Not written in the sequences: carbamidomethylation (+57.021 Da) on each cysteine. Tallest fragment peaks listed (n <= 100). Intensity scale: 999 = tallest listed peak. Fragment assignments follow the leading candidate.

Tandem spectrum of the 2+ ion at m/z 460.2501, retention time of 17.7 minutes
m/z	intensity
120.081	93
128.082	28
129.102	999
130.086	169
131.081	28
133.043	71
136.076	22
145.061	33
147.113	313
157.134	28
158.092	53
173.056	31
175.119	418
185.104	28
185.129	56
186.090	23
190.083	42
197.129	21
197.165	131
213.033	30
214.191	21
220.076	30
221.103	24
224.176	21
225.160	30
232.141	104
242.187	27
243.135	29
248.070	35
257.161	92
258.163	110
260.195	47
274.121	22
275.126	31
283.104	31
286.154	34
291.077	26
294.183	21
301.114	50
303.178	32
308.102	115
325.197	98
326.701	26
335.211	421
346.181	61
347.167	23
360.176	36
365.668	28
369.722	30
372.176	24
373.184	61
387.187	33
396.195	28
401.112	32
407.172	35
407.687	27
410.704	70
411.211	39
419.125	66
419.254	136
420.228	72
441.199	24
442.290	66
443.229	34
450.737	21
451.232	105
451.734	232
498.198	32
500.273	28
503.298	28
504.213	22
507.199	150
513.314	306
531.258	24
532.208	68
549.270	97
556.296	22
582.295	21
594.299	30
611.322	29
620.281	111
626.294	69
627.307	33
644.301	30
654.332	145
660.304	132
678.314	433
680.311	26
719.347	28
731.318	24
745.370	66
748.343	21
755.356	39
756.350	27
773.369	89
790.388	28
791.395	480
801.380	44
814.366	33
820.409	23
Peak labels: y1 at 147.113, y2 at 260.195, y3 at 420.228, y4 at 549.270, y5 at 678.314, y6 at 791.395, b2 at 242.187, b4 at 500.273, b5 at 660.304, y1-H2O at 129.102, y1-NH3 at 130.086, y4-H2O at 531.258, b2-H2O at 224.176, b2-NH3 at 225.160, a2 at 214.191, p-NH3(2+) at 451.734, internal IEE at 372.176, internal EEC-H2O at 401.112, internal EEC at 419.125, internal IEEC at 532.208, imm C(cam) at 133.043
First choice: KIEECLK
P(correct): 0.99
Modifications: only the fixed ones; Calculated monoisotopic mass: 918.4845 Da; Precursor mass error: +1.3 ppm; Explained intensity: 42%; Cleavages seen: 6 of 6; Protein's organism: Dicentrarchus labrax; Precursor neutral mass: 918.486 Da; Order taken from the database: none

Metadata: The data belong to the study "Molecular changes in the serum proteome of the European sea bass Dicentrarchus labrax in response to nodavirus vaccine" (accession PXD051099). The sample under study is from Dicentrarchus labrax. Enzymatic digestion was performed using trypsin. Instrument used: Orbitrap Exploris 480.